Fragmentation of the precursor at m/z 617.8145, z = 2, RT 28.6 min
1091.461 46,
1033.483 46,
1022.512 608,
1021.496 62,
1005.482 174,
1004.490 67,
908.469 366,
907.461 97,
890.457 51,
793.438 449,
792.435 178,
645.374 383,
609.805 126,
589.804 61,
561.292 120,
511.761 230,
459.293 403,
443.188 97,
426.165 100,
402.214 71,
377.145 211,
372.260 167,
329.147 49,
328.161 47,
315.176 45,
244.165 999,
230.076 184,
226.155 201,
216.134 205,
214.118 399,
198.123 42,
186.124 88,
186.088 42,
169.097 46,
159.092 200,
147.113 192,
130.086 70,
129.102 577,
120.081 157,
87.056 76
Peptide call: GGVNDFWSKPK
P(correct): 0.99
Mods: none
Matched intensity: 68%
Protein: Aldose 1-epimerase (SMACR_06243, A0A8S8ZRD0)
Taxon: Sordaria macrospora
Neutral mass: 1233.614 Da
Order not fixed by the main ion series: G1-V3
Interpreted peaks:
* 87.06 = a2
* 120.08 = imm(F)
* 129.10 = y1-H2O
* 130.09 = y1-NH3
* 147.11 = y1
* 159.09 = imm(W)
* 186.12 = a3
* 198.12 = internal SK-H2O
* 214.12 = b3
* 216.13 = internal SK
* 226.16 = y2-H2O
* 230.08 = internal ND
* 244.17 = y2
* 328.16 = b4
* 329.15 = internal VND
* 372.26 = y3
* 377.15 = internal NDF
* 402.21 = internal WSK
* 426.17 = b5-NH3
* 443.19 = b5
* 459.29 = y4
* 645.37 = y5
* 792.44 = y6
* 907.46 = y7
* 1004.49 = y8-NH3

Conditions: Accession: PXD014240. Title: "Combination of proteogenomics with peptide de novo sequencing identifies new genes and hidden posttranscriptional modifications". Origin (species): Sordaria macrospora. Protease: trypsin.